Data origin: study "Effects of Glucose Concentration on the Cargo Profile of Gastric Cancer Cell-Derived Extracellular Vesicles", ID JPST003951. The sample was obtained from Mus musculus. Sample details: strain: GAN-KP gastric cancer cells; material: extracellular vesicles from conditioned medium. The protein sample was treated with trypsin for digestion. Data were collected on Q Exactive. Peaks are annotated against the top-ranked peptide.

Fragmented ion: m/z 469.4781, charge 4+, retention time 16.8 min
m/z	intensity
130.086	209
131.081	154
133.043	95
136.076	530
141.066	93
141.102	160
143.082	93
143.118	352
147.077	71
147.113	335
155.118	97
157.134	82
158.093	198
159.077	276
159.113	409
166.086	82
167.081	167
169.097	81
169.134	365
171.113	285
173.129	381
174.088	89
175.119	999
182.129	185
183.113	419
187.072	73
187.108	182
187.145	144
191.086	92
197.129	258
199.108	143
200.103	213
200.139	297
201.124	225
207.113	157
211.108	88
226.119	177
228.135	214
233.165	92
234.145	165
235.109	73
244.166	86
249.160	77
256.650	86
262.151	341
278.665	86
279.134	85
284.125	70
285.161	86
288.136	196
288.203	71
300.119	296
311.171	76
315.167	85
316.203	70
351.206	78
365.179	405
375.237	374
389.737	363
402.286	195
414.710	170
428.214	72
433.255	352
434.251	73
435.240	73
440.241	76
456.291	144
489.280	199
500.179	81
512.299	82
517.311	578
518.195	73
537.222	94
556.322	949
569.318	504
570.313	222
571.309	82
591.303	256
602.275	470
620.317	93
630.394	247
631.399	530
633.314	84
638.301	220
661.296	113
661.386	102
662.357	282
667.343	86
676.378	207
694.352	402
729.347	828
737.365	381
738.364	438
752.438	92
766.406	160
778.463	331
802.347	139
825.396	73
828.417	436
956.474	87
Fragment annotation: 175.119 is y1 +R, 262.151 is y2 +S, 375.237 is y3 +I, 512.299 is y4 +H, 256.650 is y4++, 569.318 is y5 +G, 285.161 is y5++, 729.347 is y6 +C[Carbamidomethyl], 365.179 is y6++, 828.417 is y7 +V, 414.710 is y7++, 956.474 is y8 +Q, 602.275 is b6, 158.093 is y1-NH3, 143.082 is b3-H2O++, 802.347 is b8-H2O, 147.077 is a2, 300.119 is internal-PSD, 315.167 is internal-SVQ, 428.214 is internal-KPSD, 518.195 is internal-PSDMS, 133.043 is imm C(cam)
Candidate sequences: {"SSKPSDMSVQVC[Carbamidomethyl]GHISR": "very high, 99%"}
PTMs: carbamidomethylation on C12; Calculated monoisotopic mass: 1873.8775 Da; Precursor mass error: +3.1 ppm; Backbone bonds with an ion: 9 of 16; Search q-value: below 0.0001; Precursor neutral mass: 1873.883 Da; Residues whose order the peaks leave open: S1-D6, M7-V9